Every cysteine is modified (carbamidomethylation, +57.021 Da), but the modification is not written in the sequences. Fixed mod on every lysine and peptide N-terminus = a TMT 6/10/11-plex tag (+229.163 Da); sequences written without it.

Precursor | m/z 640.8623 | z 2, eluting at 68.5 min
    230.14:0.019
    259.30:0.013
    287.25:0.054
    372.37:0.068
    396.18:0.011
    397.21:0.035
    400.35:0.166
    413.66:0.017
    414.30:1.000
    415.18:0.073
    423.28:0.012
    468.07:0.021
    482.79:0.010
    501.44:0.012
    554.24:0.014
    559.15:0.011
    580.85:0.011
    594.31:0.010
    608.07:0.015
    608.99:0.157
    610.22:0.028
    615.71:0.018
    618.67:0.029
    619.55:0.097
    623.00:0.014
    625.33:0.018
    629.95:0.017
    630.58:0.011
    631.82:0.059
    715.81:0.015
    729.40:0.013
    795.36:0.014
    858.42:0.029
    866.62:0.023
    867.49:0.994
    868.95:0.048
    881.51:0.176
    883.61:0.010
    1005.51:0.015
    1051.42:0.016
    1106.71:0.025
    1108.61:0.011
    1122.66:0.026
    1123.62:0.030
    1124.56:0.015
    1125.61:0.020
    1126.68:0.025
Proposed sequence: GLPGPTDPAAR, probability 0.99
Modifications: only the fixed ones
Chemical formula: C53[13C]4H94N15[15N]O17
Mass error: +1.0 ppm
Explained intensity: 75%
Bond coverage: 4 of 10
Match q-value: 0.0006
Protein's organism: Paratrimastix pyriformis
Order taken from the database: P3-D7, P8-A10
Interpreted peaks:
    230.14:0.019 "n/a"
    259.30:0.013 "n/a"
    287.25:0.054 "b1+"
    372.37:0.068 "a2+"
    396.18:0.011 "n/a"
    397.21:0.035 "y4-NH3+"
    400.35:0.166 "b2+"
    413.66:0.017 "n/a"
    414.30:1.000 "y4+"
    415.18:0.073 "y4+ iso1"
    423.28:0.012 "n/a"
    468.07:0.021 "n/a"
    482.79:0.010 "n/a"
    501.44:0.012 "n/a"
    554.24:0.014 "n/a"
    559.15:0.011 "n/a"
    580.85:0.011 "n/a"
    594.31:0.010 "n/a"
    608.07:0.015 "n/a"
    608.99:0.157 "n/a"
    610.22:0.028 "n/a"
    615.71:0.018 "n/a"
    618.67:0.029 "n/a"
    619.55:0.097 "n/a"
    623.00:0.014 "n/a"
    625.33:0.018 "n/a"
    629.95:0.017 "n/a"
    630.58:0.011 "n/a"
    631.82:0.059 "precursor-H2O++"
    715.81:0.015 "n/a"
    729.40:0.013 "n/a"
    795.36:0.014 "n/a"
    858.42:0.029 "n/a"
    866.62:0.023 "n/a"
    867.49:0.994 "b7+"
    868.95:0.048 "n/a"
    881.51:0.176 "y9+"
    883.61:0.010 "n/a"
    1005.51:0.015 "n/a"
    1051.42:0.016 "n/a"
    1106.71:0.025 "b10+"
    1108.61:0.011 "n/a"
    1122.66:0.026 "n/a"
    1123.62:0.030 "n/a"
    1124.56:0.015 "n/a"
    1125.61:0.020 "n/a"
    1126.68:0.025 "n/a"

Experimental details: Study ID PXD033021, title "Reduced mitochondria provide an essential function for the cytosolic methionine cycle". Organism(s): Paratrimastix pyriformis. Conditions of this sample: material: cells; tmt channels: differential centrifugation subcellular fractions (LOPIT). The protease used was trypsin. The measurements used Orbitrap Fusion as the mass spectrometer and CID for fragmentation. Fragment m/z values are accurate only to about 0.5.